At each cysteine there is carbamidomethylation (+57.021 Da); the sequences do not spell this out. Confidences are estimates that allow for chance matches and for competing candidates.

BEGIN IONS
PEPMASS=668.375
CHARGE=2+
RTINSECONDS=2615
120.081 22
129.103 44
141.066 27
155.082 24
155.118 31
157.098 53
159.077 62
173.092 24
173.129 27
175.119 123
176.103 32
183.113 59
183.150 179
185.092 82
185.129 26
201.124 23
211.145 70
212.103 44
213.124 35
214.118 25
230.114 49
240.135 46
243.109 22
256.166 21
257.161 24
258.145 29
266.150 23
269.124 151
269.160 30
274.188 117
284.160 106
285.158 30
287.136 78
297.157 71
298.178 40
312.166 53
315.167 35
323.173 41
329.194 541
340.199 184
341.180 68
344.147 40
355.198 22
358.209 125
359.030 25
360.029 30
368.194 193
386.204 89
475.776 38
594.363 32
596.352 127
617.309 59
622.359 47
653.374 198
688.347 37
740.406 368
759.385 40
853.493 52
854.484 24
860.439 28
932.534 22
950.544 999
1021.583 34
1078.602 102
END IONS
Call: TGVGAPISGPGIPGR
Confidence: very strong, 99%
Close rivals: none
Mods: none
Chemical formula: C58H98N18O18
Share of listed intensity explained: 63%
Backbone bonds with an ion: 8 of 14
From protein: Chitinase-3-like protein 1 (CHI3L1, P36222)
Location: 272-286
Protein's organism: Homo sapiens
Matched peaks: 175.119 = y(1), 329.194 = y(3), 653.374 = y(7), 853.493 = y(9), 950.544 = y(10), 475.776 = y(10)++, 1021.583 = y(11), 1078.602 = y(12), 159.077 = b(2), 258.145 = b(3), 315.167 = b(4), 386.204 = b(5), 312.166 = y(3)-NH3, 932.534 = y(10)-H2O, 141.066 = b(2)-H2O, 240.135 = b(3)-H2O, 297.157 = b(4)-H2O, 368.194 = b(5)-H2O, 358.209 = a(5), 129.103 = internal GV-CO, 155.082 = internal GP, 157.098 = internal GV, 173.129 = internal IS-CO, 183.113 = internal IS-H2O, 183.150 = internal PI-CO, 201.124 = internal IS, 211.145 = internal PI, 212.103 = internal GPG, 214.118 = internal GVG, 285.158 = internal GVGA, 298.178 = internal PIS, 355.198 = internal PISG

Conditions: The sample derives from Homo sapiens. How were the ions fragmented? By HCD.